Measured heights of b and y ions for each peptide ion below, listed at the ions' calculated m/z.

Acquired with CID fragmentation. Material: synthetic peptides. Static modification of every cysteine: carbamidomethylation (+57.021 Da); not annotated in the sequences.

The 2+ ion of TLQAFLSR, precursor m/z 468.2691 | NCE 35
175.119	28	y1
215.139	365	b2
261.655	12	y4^2+
262.151	220	y2
297.174	1	y5^2+
343.198	142	b3
361.203	663	y6^2+
375.235	182	y3
414.235	151	b4
417.745	48	y7^2+
522.303	306	y4
561.303	78	b5
593.341	622	y5
674.387	89	b6
721.399	999	y6
761.419	26	b7
834.483	3	y7

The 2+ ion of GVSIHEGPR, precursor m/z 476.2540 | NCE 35
157.097	67	b2
175.119	16	y1
244.129	107	b3
272.172	54	y2
298.151	242	y5^2+
312.161	17	b6^2+
329.193	402	y3
354.693	149	y6^2+
357.213	21	b4
389.198	44	b8^2+
398.209	999	y7^2+
447.743	25	y8^2+
458.236	537	y4
494.272	139	b5
595.295	840	y5
623.315	199	b6
680.336	34	b7
708.379	120	y6
777.389	19	b8
795.411	366	y7

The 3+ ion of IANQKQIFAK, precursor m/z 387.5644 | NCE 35
147.113	9	y1
183.113	2	y3^2+
185.128	59	b2
218.150	8	y2
239.655	1	y4^2+
278.166	5	b5^2+
299.171	4	b3
303.684	7	y5^2+
342.195	12	b6^2+
365.218	49	y3
367.732	19	y6^2+
398.737	6	b7^2+
427.230	14	b4
431.761	13	y7^2+
472.272	7	b8^2+
478.302	41	y4
488.782	512	y8^2+
507.790	5	b9^2+
524.301	999	y9^2+
555.325	13	b5
606.361	22	y5
683.383	13	b6
734.456	9	y6
796.468	3	b7
862.515	1	y7

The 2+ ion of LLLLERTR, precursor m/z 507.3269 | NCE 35
175.119	243	y1
227.175	999	b2
276.167	353	y2
281.159	23	y4^2+
337.701	200	y5^2+
340.259	463	b3
369.747	12	b6^2+
394.243	737	y6^2+
420.271	13	b7^2+
432.268	927	y3
450.785	598	y7^2+
453.344	71	b4
561.310	339	y4
582.386	95	b5
674.394	421	y5
738.487	258	b6
787.478	446	y6
839.535	299	b7
900.562	34	y7

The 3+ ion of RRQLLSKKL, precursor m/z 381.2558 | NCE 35
132.102	40	y1
157.108	15	b2^2+
221.138	21	b3^2+
238.166	2	y4^2+
260.197	117	y2
277.680	9	b4^2+
294.708	6	y5^2+
313.210	16	b2
334.222	14	b5^2+
388.292	2	y3
415.279	5	y7^2+
441.785	999	b7^2+
475.324	17	y4
493.329	5	y8^2+
505.833	570	b8^2+
554.352	5	b4
588.408	9	y5
667.436	2	b5
701.492	5	y6
754.468	2	b6
829.551	1	y7
882.563	1	b7

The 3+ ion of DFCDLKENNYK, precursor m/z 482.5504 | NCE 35
147.113	1	y1
212.613	1	y3^2+
263.103	69	b2
269.635	6	y4^2+
310.176	3	y2
334.156	4	y5^2+
390.173	10	b6^2+
398.203	23	y6^2+
423.133	20	b3
424.219	8	y3
454.695	165	b7^2+
454.745	165	y7^2+
511.716	1	b8^2+
512.259	129	y8^2+
538.160	78	b4
538.262	78	y4
568.737	2	b9^2+
592.274	999	y9^2+
650.269	5	b10^2+
651.244	7	b5
665.808	21	y10^2+
667.305	31	y5
779.339	2	b6
795.400	2	y6
908.382	3	b7
908.484	3	y7
1022.425	1	b8
1023.511	1	y8
1136.468	1	b9

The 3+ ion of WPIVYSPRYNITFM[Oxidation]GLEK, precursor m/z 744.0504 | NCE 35
276.155	14	y2
284.139	58	b2
389.239	19	y3
397.223	120	b3
421.210	8	y7^2+
446.261	16	y4
496.292	49	b4
500.274	25	b8^2+
581.806	315	b9^2+
593.296	33	y5
616.305	74	y10^2+
659.355	49	b5
694.356	62	y11^2+
695.369	72	b11^2+
786.398	356	y13^2+
819.427	3	b13^2+
841.412	142	y7
843.440	25	b7
867.930	832	y14^2+
917.464	999	y15^2+
921.456	55	b15^2+
954.496	40	y8
974.006	816	y16^2+
999.541	28	b8
1022.532	702	y17^2+
1042.519	109	b17^2+
1068.539	279	y9
1162.604	6	b9
1231.603	8	y10
1276.647	4	b10
1490.779	3	b12
1637.848	2	b13

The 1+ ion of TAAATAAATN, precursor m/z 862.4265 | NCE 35
447.220	96	y5
487.251	65	b6
548.267	167	y6
558.288	447	b7
629.325	926	b8
690.342	355	y8
730.373	999	b9

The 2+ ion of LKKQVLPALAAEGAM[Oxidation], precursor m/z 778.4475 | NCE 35
237.090	21	y2
242.186	19	b2
294.112	81	y3
370.281	22	b3
404.276	34	b7^2+
423.154	73	y4
494.192	141	y5
496.337	27	b9^2+
498.340	63	b4
565.229	177	y6
567.374	42	b11^2+
597.408	234	b5
631.895	179	b12^2+
660.406	145	b13^2+
678.313	113	y7
695.924	937	b14^2+
710.492	999	b6
749.350	58	y8
807.545	41	b7
846.403	972	y9
878.582	107	b8
959.487	229	y10
991.666	286	b9
1058.555	27	y11
1062.703	279	b10
1133.740	182	b11
1186.614	40	y12
1262.783	150	b12
1314.709	54	y13
1319.805	51	b13
1390.842	105	b14

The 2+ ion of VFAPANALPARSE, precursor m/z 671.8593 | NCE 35
235.092	10	y2
247.144	97	b2
318.181	101	b3
372.206	1	y7^2+
391.194	35	y3
415.234	5	b4
429.227	1	y8^2+
462.231	21	y4
464.746	1	y9^2+
486.271	25	b5
513.272	879	y10^2+
548.791	647	y11^2+
559.283	999	y5
598.333	50	b12^2+
600.314	36	b6
622.325	25	y12^2+
743.405	99	y7
784.435	316	b8
857.448	98	y8
881.488	4	b9
928.485	29	y9
952.525	17	b10
1025.537	464	y10
1096.575	118	y11
1108.626	27	b11
1195.658	2	b12
1243.643	1	y12